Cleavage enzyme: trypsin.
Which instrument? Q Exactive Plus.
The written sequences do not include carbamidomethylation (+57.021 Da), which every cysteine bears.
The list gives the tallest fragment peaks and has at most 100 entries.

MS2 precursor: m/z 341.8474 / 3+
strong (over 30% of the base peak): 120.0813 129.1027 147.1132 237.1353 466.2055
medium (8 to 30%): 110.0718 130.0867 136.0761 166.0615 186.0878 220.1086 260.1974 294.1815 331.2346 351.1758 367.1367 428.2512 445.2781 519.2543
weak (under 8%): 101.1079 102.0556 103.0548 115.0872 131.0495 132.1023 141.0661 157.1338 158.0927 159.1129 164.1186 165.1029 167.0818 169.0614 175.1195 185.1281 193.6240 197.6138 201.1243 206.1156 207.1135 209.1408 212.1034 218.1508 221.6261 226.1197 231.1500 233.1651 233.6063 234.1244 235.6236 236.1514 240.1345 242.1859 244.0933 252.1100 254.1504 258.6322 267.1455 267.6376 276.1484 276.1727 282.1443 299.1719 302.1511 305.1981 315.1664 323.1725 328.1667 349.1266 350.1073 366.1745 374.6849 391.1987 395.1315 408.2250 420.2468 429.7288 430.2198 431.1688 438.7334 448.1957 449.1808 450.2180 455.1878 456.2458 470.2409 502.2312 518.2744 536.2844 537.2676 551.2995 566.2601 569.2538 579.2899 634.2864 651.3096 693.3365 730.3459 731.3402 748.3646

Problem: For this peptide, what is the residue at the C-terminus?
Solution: It is lysine (K).

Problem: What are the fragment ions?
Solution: 147.1132 [y1], 294.1815 [y2], 408.2250 [y3], 537.2676 [y4], 651.3096 [y5], 748.3646 [y6], 374.6849 [y6^2+], 438.7334 [y7^2+], 276.1727 [b2], 730.3459 [b6], 129.1027 [y1-H2O], 130.0867 [y1-NH3], 391.1987 [y3-NH3], 519.2543 [y4-H2O], 634.2864 [y5-NH3], 731.3402 [y6-NH3], 366.1745 [y6-NH3^2+], 429.7288 [y7-H2O^2+], 430.2198 [y7-NH3^2+], 470.2409 [b4-NH3], 235.6236 [b4-NH3^2+], 455.1878 [internal PNEN], 101.1079 [Imm-K], 102.0556 [Imm-E], 120.0813 [Imm-F]

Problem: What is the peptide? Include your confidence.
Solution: FKPNENFK
Confidence: confident, 99%
Probably mixed in: VHNDLNALK, 3+, precursor 341.86. Ions: 237.1353 [b2], 260.1974 [y2], 331.2346 [y3], 351.1758 [b3], 445.2781 [y4], 466.2055 [b4], 579.2899 [b5], 693.3365 [b6]